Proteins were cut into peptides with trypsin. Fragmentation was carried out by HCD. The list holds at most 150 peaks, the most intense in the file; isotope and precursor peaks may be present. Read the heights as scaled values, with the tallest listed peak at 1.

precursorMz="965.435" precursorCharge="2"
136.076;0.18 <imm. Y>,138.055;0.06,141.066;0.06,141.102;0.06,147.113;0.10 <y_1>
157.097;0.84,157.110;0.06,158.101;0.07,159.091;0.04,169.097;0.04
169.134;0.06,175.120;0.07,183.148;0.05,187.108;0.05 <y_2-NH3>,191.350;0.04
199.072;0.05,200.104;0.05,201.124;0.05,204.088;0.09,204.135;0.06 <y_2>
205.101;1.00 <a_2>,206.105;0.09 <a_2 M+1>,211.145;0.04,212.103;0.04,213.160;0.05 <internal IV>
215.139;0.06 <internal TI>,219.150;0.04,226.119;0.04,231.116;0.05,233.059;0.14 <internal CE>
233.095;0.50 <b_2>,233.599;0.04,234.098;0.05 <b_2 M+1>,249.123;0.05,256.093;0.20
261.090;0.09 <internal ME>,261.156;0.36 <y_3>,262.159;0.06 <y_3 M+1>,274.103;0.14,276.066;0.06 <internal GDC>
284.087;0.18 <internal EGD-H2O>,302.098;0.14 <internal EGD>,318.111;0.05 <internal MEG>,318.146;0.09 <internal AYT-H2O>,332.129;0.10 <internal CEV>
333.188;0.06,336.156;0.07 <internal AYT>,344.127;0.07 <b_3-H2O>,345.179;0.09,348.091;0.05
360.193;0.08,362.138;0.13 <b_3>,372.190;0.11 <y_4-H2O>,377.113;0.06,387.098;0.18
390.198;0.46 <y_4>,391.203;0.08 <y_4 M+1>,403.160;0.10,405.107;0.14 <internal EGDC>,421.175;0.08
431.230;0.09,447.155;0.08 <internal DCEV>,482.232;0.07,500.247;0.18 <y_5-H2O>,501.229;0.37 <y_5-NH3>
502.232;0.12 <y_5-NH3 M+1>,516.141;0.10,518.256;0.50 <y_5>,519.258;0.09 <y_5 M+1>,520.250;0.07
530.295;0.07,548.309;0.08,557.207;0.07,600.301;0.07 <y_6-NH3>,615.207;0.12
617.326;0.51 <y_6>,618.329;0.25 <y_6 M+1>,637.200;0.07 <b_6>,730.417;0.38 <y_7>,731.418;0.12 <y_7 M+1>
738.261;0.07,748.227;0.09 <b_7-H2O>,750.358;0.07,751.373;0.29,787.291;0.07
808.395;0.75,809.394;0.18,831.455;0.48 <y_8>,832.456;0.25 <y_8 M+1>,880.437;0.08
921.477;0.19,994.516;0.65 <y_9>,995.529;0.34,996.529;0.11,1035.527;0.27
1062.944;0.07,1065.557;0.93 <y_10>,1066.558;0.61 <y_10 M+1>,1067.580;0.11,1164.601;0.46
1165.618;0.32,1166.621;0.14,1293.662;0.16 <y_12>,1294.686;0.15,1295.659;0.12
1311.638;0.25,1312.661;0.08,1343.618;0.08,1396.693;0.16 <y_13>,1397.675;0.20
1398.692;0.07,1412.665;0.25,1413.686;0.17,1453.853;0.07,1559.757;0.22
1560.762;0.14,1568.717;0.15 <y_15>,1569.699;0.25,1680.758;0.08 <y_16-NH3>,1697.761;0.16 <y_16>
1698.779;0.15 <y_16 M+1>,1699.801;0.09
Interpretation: TMEGDCEVAYTIVQEGGK
Certainty: secure, 99%
Modifications: none
Explained intensity: 54%
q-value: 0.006
Order not shown by the fragments: T1-M2, G4-D5, E7-V8